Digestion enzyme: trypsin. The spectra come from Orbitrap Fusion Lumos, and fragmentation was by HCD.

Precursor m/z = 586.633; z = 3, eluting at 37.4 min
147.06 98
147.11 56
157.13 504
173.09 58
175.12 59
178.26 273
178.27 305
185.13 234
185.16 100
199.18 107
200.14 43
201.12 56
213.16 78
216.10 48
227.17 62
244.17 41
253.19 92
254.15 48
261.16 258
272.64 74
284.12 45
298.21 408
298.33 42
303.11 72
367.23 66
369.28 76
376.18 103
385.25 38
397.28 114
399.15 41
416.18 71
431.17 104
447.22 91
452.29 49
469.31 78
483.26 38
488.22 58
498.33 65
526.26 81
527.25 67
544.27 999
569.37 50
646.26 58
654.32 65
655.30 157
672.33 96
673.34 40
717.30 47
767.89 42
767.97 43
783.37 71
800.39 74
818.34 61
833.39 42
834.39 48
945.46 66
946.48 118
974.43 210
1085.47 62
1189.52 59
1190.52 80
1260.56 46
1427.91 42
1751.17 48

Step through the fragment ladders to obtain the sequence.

Given a precursor m/z of 586.633 and a charge of 3+, the neutral mass equals 1756.877 Da.

For the y series, read from the C-terminus and start from water plus a proton (19.018):
y1 147.11: +128.09 = K
y2 261.16: +114.05 = N
y3 376.18: +115.02 = D
y4 447.22: +71.04 = A
y5 544.27: +97.05 = P
y6 672.33: +128.06 = Q
y7 800.39: +128.06 = Q
y 974.43: +174.04 = a gap of unknown composition
y 1189.52: +215.09 = a mass that would fit N + T, or Q + S
y 1260.56: +71.04 = A
End of the y ladder to MH+: 497.32 = a gap of unknown composition

b series | from N-terminus | start H+ (1.007):
b2 185.13: +184.12 = a mass that would fit A + L/I
b3 298.21: +113.08 = L/I
b4 397.28: +99.07 = V
b5 498.33: +101.05 = T
b6 569.37: +71.04 = A

Combined: [gap 184.12]LVTA[gap 215.09][gap 174.04]QQPADNK. These steps give only the mass of each gap. I and L are not distinguished.

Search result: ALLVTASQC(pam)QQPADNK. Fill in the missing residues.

184.12 = AL (calculated 184.121)
215.09 = SQ (calculated 215.091)
174.04 = C(pam) (calculated 174.046)
Its calculated mass is 1756.878 Da, and the precursor gives 1756.877.

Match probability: 0.90
Fragment matches: 147.11 -> y_1 | 157.13 -> a_2 | 173.09 -> internal-TA | 185.13 -> b_2 | 185.16 -> internal-LV-CO | 199.18 -> internal-LL-CO | 201.12 -> internal-VT | 213.16 -> internal-LV | 216.10 -> internal-SQ | 227.17 -> internal-LL | 261.16 -> y_2 | 272.64 -> y_5²⁺ | 284.12 -> internal-PAD | 298.21 -> b_3 | 303.11 -> internal-QC(pam) | 369.28 -> a_4 | 376.18 -> y_3 | 385.25 -> internal-LVTA | 397.28 -> b_4 | 431.17 -> internal-QC(pam)Q | 447.22 -> y_4 | 498.33 -> b_5 | 526.26 -> y_5-H2O | 527.25 -> y_5-NH3 | 544.27 -> y_5 | 569.37 -> b_6 | 654.32 -> y_6-H2O | 655.30 -> y_6-NH3 | 672.33 -> y_6 | 783.37 -> y_7-NH3 | 800.39 -> y_7 | 974.43 -> y_8 | 1085.47 -> y_9-NH3 | 1189.52 -> y_10 | 1190.52 -> y_10 iso1 | 1260.56 -> y_11